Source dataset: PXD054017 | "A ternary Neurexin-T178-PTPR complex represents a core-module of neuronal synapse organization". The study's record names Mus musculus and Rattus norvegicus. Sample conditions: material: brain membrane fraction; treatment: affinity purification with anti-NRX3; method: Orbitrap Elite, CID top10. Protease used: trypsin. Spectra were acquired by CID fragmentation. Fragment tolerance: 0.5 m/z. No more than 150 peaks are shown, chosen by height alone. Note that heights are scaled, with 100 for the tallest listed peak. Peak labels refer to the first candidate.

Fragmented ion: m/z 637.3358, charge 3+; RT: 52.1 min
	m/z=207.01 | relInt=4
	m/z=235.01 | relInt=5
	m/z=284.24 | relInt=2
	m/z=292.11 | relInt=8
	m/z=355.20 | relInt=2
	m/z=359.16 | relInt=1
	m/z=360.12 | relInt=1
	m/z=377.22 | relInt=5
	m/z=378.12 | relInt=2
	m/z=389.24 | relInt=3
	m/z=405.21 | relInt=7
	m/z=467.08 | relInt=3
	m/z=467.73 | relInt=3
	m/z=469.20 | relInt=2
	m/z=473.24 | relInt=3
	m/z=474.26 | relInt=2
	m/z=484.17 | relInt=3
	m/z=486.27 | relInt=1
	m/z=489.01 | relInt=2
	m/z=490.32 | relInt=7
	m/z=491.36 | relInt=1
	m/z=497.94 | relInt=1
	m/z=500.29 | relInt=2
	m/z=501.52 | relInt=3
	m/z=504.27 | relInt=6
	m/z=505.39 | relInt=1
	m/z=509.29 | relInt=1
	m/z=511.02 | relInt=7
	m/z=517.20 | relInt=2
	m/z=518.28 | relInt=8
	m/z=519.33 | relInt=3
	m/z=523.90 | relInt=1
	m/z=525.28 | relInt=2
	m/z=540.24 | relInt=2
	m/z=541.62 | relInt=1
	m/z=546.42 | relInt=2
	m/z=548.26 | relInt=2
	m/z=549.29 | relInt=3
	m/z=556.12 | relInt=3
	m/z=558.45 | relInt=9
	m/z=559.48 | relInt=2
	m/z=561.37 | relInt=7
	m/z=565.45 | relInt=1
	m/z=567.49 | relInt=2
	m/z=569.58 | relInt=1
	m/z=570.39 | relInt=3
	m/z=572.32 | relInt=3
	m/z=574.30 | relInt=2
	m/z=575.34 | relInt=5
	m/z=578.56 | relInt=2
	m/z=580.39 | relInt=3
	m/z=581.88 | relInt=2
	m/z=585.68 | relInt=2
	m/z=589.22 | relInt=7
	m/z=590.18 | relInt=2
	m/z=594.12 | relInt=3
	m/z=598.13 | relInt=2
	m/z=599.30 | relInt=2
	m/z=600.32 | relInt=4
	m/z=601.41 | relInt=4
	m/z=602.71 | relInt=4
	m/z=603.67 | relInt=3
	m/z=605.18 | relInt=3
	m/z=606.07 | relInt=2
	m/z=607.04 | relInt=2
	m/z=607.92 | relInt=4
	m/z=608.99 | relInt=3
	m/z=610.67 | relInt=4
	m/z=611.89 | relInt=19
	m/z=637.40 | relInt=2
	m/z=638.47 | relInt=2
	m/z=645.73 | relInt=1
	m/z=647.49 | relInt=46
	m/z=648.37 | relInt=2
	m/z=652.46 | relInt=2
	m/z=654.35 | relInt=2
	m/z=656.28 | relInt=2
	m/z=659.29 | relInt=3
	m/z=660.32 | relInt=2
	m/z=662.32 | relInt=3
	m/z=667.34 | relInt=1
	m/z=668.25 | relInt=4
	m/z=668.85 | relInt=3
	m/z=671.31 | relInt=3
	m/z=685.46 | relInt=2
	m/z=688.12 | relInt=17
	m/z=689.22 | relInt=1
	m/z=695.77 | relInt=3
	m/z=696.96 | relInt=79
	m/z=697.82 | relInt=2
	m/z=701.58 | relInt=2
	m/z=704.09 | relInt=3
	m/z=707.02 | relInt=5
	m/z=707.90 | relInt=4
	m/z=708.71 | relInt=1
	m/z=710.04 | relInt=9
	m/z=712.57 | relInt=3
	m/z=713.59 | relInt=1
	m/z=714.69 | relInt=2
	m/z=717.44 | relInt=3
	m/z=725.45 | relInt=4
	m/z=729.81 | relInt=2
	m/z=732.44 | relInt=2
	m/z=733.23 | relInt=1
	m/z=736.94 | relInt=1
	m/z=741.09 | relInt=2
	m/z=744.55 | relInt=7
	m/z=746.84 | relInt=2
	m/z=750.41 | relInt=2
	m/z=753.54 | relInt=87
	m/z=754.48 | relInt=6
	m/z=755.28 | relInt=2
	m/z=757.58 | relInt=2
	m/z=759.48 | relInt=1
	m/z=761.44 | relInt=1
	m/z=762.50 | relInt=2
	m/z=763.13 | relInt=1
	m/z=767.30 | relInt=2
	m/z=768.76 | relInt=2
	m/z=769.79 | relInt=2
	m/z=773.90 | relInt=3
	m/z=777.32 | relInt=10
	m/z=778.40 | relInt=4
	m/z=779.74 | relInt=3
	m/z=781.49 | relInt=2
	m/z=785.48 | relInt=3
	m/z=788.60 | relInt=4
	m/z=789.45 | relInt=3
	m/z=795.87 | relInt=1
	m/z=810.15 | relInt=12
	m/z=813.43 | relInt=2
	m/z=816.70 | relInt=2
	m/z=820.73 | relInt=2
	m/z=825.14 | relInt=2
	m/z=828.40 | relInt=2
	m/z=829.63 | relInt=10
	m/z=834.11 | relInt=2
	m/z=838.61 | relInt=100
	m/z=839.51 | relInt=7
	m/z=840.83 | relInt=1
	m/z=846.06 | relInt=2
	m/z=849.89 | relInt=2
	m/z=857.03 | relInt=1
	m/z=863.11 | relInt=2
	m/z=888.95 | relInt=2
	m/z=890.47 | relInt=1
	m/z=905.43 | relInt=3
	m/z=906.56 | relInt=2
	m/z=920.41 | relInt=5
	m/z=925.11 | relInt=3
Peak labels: y16++ = 838.61 | y14++ = 753.54 | y13++ = 696.96 | y12++ = 647.49 | y11++ = 611.89 | y13-H2O++ = 688.12 | y15++ = 810.15 | y7 = 777.32 | y16-H2O++ = 829.63 | b11-H2O++ = 558.45 | b5 = 518.28 | b3 = 292.11 | b4 = 405.21 | y4 = 504.27 | y5 = 575.34 | b2 = 235.01 | y7 13C = 778.40 | y6 = 662.32 | b5 13C = 519.33 | y3 = 389.24 | y4 13C = 505.39
Ranking:
  AYGLLVATTSRDSADTLR: almost certain, 99%
Modifications: none; Bond coverage: 11 of 17; Order taken from the database: A1-Y2, T8-R11, T16-R18